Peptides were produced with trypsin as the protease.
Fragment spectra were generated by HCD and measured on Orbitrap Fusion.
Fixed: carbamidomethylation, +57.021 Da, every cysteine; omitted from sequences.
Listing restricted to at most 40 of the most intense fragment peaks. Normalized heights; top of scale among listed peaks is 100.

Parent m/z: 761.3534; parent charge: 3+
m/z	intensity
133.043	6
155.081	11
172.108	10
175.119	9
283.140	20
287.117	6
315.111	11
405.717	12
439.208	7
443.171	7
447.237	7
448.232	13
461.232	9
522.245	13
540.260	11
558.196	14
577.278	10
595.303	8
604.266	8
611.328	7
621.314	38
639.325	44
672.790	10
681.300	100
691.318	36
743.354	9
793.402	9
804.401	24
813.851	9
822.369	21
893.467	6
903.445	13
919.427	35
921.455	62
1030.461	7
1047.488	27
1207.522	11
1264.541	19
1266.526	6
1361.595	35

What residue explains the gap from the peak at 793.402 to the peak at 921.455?
A difference of 128.053 is observed; it matches glutamine (Q), residue mass 128.059.

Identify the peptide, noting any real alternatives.
PGFHTVPGQPGCQDINECLR
Conf.: 99%
Other possibilities: none

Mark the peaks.
- C(cam) immonium, 133.043
- b2+, 155.081
- y1+, 175.119
- int PGQ, 283.140
- int PGC, 315.111
- b4+, 439.208
- int QPGC, 443.171
- y3+, 448.232
- b9++, 461.232
- b5-H2O+, 522.245
- b5+, 540.260
- int PGCQD, 558.196
- y4+, 577.278
- y9++, 604.266
- a6+, 611.328
- b6-H2O+, 621.314
- b6+, 639.325
- y11-NH3++, 672.790
- y11++, 681.300
- y5+, 691.318
- b8+, 793.402
- y6+, 804.401
- y14-NH3++, 813.851
- y14++, 822.369
- a9+, 893.467
- b9-H2O+, 903.445
- y7+, 919.427
- b9+, 921.455
- y8-NH3+, 1030.461
- y8+, 1047.488
- y9+, 1207.522
- y10+, 1264.541
- y11+, 1361.595

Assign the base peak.
m/z 681.300 = y11++; the last 11 residues (PGCQDINECLR), charge 2+.

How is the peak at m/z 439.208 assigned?
The peak at m/z 439.208 is the ion b4+, which here means the first 4 residues (PGFH), charge 1+.

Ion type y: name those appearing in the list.
y1, y3, y4, y5, y6, y7, y8, y9, y10, y11 and y14.

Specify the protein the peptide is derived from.
Prolow-density lipoprotein receptor-related protein 1 (Lrp1, G3V928), residues 3812 to 3831.